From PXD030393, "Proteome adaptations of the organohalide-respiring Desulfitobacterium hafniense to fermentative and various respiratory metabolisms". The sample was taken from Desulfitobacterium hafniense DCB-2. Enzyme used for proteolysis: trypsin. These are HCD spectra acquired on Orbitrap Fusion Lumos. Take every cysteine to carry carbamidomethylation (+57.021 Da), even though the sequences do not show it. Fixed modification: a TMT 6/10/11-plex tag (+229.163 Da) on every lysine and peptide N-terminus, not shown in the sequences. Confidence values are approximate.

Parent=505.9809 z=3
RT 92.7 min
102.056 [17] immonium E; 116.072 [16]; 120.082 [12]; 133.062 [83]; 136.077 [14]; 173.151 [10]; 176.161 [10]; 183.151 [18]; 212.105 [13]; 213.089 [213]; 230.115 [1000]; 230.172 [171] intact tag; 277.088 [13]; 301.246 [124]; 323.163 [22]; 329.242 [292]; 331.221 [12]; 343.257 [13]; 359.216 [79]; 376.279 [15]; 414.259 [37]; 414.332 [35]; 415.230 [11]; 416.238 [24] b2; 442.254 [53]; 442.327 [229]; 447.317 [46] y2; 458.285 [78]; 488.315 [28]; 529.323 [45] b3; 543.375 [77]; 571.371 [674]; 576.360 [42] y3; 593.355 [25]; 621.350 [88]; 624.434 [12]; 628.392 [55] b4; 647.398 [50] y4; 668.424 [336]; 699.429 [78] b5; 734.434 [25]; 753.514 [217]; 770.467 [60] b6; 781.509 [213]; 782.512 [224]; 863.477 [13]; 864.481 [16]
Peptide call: ADLVAAVAEKA
Match probability: 0.90
Molecular formula: C62[13C]8H120N14[15N]2O20; Calculated monoisotopic mass: 1514.9074 Da; Precursor error: +8.9 ppm; Explained intensity: 12%; Backbone bonds with an ion: 8 of 10; Protein: Histone family protein DNA-binding protein (Dhaf_0135, B8FZC1); Location: 4-14; Peptide ends: one end was not made by the enzyme; Order not fixed by the main ion series: A1-D2, K10-A11